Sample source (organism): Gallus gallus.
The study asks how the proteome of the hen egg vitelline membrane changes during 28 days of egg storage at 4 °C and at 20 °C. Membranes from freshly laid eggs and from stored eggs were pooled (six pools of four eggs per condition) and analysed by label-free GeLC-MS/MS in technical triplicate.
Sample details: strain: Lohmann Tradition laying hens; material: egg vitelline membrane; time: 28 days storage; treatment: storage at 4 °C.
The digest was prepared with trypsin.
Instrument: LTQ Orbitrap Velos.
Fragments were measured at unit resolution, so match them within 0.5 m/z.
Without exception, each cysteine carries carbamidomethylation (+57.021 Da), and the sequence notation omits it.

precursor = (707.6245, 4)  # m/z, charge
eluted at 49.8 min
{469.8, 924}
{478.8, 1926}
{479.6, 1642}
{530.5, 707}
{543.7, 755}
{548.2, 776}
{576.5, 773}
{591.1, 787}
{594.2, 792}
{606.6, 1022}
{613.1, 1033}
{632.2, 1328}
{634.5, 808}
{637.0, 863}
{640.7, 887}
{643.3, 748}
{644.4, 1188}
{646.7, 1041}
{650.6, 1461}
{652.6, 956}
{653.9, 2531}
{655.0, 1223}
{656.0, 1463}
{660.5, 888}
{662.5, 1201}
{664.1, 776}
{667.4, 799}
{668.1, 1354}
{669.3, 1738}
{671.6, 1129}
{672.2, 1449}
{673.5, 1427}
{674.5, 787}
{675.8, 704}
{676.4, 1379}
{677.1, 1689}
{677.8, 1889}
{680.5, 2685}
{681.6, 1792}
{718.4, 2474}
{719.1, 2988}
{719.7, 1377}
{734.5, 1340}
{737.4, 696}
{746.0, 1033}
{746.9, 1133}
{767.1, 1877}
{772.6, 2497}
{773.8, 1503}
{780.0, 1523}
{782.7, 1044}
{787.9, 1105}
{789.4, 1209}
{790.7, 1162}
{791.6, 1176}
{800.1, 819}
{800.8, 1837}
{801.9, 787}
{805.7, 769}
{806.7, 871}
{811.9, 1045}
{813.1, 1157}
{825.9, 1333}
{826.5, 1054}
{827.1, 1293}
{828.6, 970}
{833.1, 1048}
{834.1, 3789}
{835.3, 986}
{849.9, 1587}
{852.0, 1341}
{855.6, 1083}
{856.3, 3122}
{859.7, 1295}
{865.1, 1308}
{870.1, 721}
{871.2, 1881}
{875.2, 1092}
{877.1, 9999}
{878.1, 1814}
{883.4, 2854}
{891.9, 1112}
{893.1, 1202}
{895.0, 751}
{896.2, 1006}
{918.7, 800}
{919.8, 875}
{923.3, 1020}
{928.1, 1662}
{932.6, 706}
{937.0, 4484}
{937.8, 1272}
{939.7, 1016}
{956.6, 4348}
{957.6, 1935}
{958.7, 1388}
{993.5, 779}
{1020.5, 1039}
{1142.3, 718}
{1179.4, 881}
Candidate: AKETVM(+15.99)LGAFISKPSASHPSGSGTVVPR, probability 98%
Modified residues: oxidation on M6; Error: -0.3 ppm; Intensity explained: 24%; Bond coverage: 8 of 27; Precursor neutral mass: 2826.469 Da; Order not shown by the fragments: A1-K2, T4-M6, G8-S12, K13-A16, S17-H18, P19-S20, G21-R28
Peaks accounted for: {"591.1": "y12²⁺", "676.4": "b6", "718.4": "y15²⁺ or y22³⁺", "772.6": "y8", "782.7": "y16²⁺", "789.4": "b7", "834.1": "y25³⁺", "877.1": "y26³⁺", "937.0": "b18²⁺", "956.6": "y10", "957.6": "y10+i"}